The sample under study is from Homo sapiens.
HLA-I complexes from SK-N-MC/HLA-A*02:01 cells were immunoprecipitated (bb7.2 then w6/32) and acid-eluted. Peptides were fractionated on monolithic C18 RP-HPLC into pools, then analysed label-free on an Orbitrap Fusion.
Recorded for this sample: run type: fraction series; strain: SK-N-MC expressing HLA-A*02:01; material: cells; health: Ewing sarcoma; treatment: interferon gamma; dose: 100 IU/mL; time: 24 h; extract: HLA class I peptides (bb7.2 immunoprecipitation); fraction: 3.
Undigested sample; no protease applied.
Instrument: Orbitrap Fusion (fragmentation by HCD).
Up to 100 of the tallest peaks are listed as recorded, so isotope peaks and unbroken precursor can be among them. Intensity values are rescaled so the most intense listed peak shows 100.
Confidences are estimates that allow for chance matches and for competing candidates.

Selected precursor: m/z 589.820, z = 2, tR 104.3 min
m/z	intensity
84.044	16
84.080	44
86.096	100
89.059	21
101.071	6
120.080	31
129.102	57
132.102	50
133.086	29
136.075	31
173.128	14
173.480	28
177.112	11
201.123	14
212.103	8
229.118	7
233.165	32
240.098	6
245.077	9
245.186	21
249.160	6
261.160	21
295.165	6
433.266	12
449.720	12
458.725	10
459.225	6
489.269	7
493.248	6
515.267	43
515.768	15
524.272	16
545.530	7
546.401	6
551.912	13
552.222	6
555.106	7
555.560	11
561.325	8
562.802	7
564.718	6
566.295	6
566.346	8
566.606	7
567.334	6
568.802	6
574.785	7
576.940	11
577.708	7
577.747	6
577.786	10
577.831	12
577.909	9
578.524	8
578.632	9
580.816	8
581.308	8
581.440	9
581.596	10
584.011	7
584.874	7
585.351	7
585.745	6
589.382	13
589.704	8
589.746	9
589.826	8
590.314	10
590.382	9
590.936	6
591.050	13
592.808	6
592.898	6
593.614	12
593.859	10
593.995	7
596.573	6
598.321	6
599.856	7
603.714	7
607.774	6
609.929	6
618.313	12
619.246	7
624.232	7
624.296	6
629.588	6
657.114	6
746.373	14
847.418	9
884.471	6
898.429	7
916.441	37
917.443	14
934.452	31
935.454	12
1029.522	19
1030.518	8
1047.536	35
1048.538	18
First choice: FLLDEQTSLL
Conf.: 0.99
Molecular formula: C54H87N11O18
Calculated monoisotopic mass: 1177.6231 Da
Share of listed intensity explained: 40%
Neutral mass: 1177.625 Da
Order taken from the database: F1-L2, L3-D4
Annotated peaks: 86.096 Imm-L/I, 132.102 y_1, 916.441 b_8-H2O, 1047.536 b_9, 233.165 a_2, 120.080 Imm-F, 934.452 b_8, 261.160 b_2, 245.186 y_2, 1029.522 b_9-H2O, 1048.538 b_9 M+1, 84.044 Imm-E-H2O, 746.373 b_6, 917.443 b_8-H2O M+1, 935.454 b_8 M+1, 433.266 y_4, 618.313 b_5, 590.314 a_5, 847.418 b_7, 561.325 y_5, 1030.518 b_9-H2O M+1, 580.816 parent-H2O++, 581.308 parent-NH3++, 489.269 b_4, 101.071 Imm-Q